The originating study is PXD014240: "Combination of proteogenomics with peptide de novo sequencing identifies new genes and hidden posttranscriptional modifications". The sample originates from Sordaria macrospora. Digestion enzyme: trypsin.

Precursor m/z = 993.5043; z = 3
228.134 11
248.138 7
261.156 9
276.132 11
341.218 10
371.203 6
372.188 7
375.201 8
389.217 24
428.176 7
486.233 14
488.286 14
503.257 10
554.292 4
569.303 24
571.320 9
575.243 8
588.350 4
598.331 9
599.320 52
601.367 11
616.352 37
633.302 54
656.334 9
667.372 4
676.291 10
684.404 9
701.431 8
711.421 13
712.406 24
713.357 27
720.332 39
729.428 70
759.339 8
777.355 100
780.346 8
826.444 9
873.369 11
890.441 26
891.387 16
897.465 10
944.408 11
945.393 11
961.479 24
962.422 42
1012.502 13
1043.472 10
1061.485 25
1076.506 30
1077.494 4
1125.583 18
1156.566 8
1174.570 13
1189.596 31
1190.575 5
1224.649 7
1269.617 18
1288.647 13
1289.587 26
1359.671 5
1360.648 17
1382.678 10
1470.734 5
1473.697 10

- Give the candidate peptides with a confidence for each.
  {"QFINLIPSENFTSQAVLDALGSPM(+15.99)QNK": "99%"}

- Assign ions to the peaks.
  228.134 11 int(IN)
248.138 7 a2
261.156 9 y2
276.132 11 b2
341.218 10 int(INL)
371.203 6 b3-H2O
372.188 7 b3-NH3
375.201 8 int(FIN)
389.217 24 b3
428.176 7 int(PSEN)
486.233 14 b4-NH3
488.286 14 int(FINL)
503.257 10 b4
554.292 4 unassigned
569.303 24 y5-CH4SO
571.320 9 unassigned
575.243 8 int(PSENF)
588.350 4 a5
598.331 9 b5-H2O
599.320 52 b5-NH3
601.367 11 unassigned
616.352 37 b5
633.302 54 y5
656.334 9 y6-CH4SO
667.372 4 unassigned
676.291 10 int(PSENFT)
684.404 9 unassigned
701.431 8 a6
711.421 13 b6-H2O
712.406 24 b6-NH3
713.357 27 y7-CH4SO
720.332 39 y6
729.428 70 b6
759.339 8 y7-H2O
777.355 100 y7
780.346 8 unassigned
826.444 9 y8-CH4SO
873.369 11 unassigned
890.441 26 y8
891.387 16 unassigned
897.465 10 unassigned
944.408 11 unassigned
945.393 11 unassigned
961.479 24 y9
962.422 42 unassigned
1012.502 13 y10-CH4SO
1043.472 10 unassigned
1061.485 25 unassigned
1076.506 30 y10
1077.494 4 unassigned
1125.583 18 y11-CH4SO
1156.566 8 unassigned
1174.570 13 unassigned
1189.596 31 y11
1190.575 5 unassigned
1224.649 7 y12-CH4SO
1269.617 18 unassigned
1288.647 13 y12
1289.587 26 unassigned
1359.671 5 y13
1360.648 17 unassigned
1382.678 10 unassigned
1470.734 5 y14-NH3
1473.697 10 unassigned

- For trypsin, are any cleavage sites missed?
  Count: 0.

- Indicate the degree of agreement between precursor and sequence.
  m/z (calc) = 993.5025; error = +1.9 ppm.

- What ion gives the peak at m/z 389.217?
  m/z 389.217, ion b3, the first 3 residues (QFI), charge 1+.

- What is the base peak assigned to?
  m/z 777.355 is assigned as y7, that is, the last 7 residues (GSPMQNK), charge 1+.